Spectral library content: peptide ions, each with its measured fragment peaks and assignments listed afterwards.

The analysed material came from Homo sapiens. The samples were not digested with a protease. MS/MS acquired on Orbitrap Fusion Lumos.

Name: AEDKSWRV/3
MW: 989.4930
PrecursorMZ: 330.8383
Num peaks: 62
102.055 8 imm(E)
129.103 38
130.066 2
155.082 5
159.092 1 imm(W)
171.114 1
173.093 12 a2
175.120 3
181.062 3
184.109 2
198.124 1
199.072 3
201.088 2 b2
209.093 5
217.083 2
226.120 11
227.067 3
227.104 1
244.130 5 int DK
246.125 4 int SW-28
257.162 5 y2-17
274.120 4 int SW
274.189 7 y2
326.163 2
337.152 3
355.163 1
361.200 9
406.174 2
413.195 2
424.185 2
426.216 1
430.221 6 int SWR
442.195 4
443.242 2 y3-17
448.232 33
460.269 25 y3
529.290 6 y4-18
547.301 100 y4
557.285 4
558.317 1 int KSWR
559.300 4
576.328 10
586.312 2
600.281 2
628.275 1
656.318 1
657.387 2 y5-18
658.370 8 y5-17
673.344 3
675.396 21 y5
685.381 4
691.355 8
755.386 1
772.413 4 y6-18
784.376 8
790.424 13 y6
800.408 1
802.388 33
820.398 3
883.445 3
901.456 19 y7-18
919.468 1 y7
Confidence in the match: confident, 99%

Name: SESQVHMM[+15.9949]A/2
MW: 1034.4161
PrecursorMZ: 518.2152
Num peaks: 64
102.055 1 imm(E)
110.072 4 imm(H)
126.055 4
129.103 10
154.050 5
171.077 6
173.093 2 y2-64
178.152 4
189.088 41 a2
199.072 2 b2-18
200.140 2
209.141 1
216.099 3 int SQ
217.083 30 b2
226.156 2
237.091 2 y2
269.108 2 int HM
279.084 1 int MM[+15.9949]
283.130 4
304.115 3 b3
368.132 5 y3
392.661 2
401.179 2 y7-18^2+
414.163 2 b4-18
441.193 3 y4-64
452.227 7 int SQVH
464.687 1 b8-18^2+
468.699 1
477.213 2
486.218 2 precursor-64^2+
505.192 17 y4
540.262 2 y5-64
555.273 2
583.268 9
586.207 1
597.302 2
604.261 16 y5
615.312 9
666.305 2
668.302 2 b6
694.302 1
715.293 2 y6-17
724.376 4
730.305 7
732.320 10 y6
734.360 2
737.342 1
752.372 16
755.354 21 y7-64
799.341 2 b7
801.342 4 y7-18
807.413 6
809.392 4
819.352 100 y7
825.425 2
853.418 11
872.434 3
930.386 4 y8-18
932.436 1
948.393 2 y8
1016.483 28
1017.416 6
1034.494 27
1035.546 5
Confidence in the match: confident, 98%

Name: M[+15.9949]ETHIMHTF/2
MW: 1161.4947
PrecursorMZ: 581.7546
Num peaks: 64
102.055 9 imm(E)
110.072 22 imm(H)
116.071 23
120.081 15 imm(F)
129.103 32
136.076 48
141.066 10
159.077 27
173.093 40
178.152 14
187.072 23
200.104 12
201.088 82
244.166 25
266.162 32
267.135 27 y2
272.125 31
277.086 12 b2
350.136 10 a3
381.226 16
386.184 11 y3-18
404.194 10 y3
515.194 10 b4
568.309 16
613.308 13
628.278 13 b5
630.334 33
683.373 14
688.380 14
696.349 13
697.352 25
726.392 17
743.419 51
759.320 33 b6
785.379 22 y6
812.416 26
816.439 15
832.378 17 b7-64
855.452 10
859.413 10
860.416 53
868.378 37 a7
868.417 15 y7-18
873.465 19
886.427 29 y7
890.487 54
896.378 56 b7
918.385 18
933.427 16 b8-64
944.498 76
951.423 10
961.524 93
975.478 100
979.416 16 b8-18
997.426 32 b8
1015.436 13
1046.478 30
1069.462 16
1080.497 31
1098.507 44
1144.495 85
1161.543 90
1162.505 80 precursor
1442.708 19
Confidence in the match: confident, 99%

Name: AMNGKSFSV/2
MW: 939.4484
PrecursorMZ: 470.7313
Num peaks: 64
104.053 4 imm(M)
104.071 4
110.072 2
118.087 9 y1
120.081 4 imm(F)
122.082 5
127.087 50
129.103 23
136.076 3
155.082 2
159.113 2
173.093 2
175.091 62 a2
178.154 3
186.125 3 int GK
201.088 2
203.086 18 b2
205.119 13 y2
213.124 2
246.092 4 int MN
282.157 2
283.141 9
300.168 8 int NGK
306.171 11
317.129 2 b3
350.198 8
350.234 2
369.190 3
387.201 10 int NGKS
420.227 2 int GKSF
489.248 3
506.274 3
507.258 2
512.304 3
516.259 7
517.243 3
534.269 14
554.274 3
567.316 6 y5
586.264 2
589.279 2 b6
603.291 3
604.275 3
621.302 14
624.338 28 y6
625.260 4
639.313 2
699.315 2
703.344 3
718.337 3 b7-18
720.371 6 y7-18
721.355 9 y7-17
736.348 5 b7
738.348 3
738.381 100 y7
741.430 2
749.349 3
783.345 2
805.370 3 b8-18
823.380 9 b8
852.396 4 y8-17
869.422 9 y8
880.392 3
905.516 2
Confidence in the match: confident, 99%

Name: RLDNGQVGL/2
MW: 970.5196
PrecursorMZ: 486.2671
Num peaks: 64
104.053 3
104.071 1
110.072 3
116.071 9
120.081 4
122.082 3
129.103 8
132.102 11 y1
143.118 10
157.098 4
161.003 2
171.114 1 y2-18
173.129 2
178.154 6
189.124 33 y2
199.181 2
213.124 92
233.096 4
252.110 2
261.091 2
270.194 2 b2
288.193 5 y3
305.127 1
314.994 9
369.178 2
381.153 2
383.206 1 b7-18^2+
385.221 4 b3
399.179 5
408.981 5
468.224 1
470.252 2
484.199 5
498.248 9
499.265 4 b4
512.194 14
528.222 4
555.302 5
556.286 18 b5
557.368 1
560.003 2
573.313 13
611.263 1
627.291 9
631.268 15
656.350 12 a6
659.264 42
666.334 7 b6-18
667.319 9 b6-17
684.345 100 b6
721.365 5
727.403 1
730.337 17
738.392 3
740.322 3
744.429 2
755.419 37 a7
758.332 32
766.389 4 b7-17
783.414 48 b7
823.409 3 b8-17
840.435 24 b8
953.518 3
1244.555 2
Confidence in the match: confident, 99%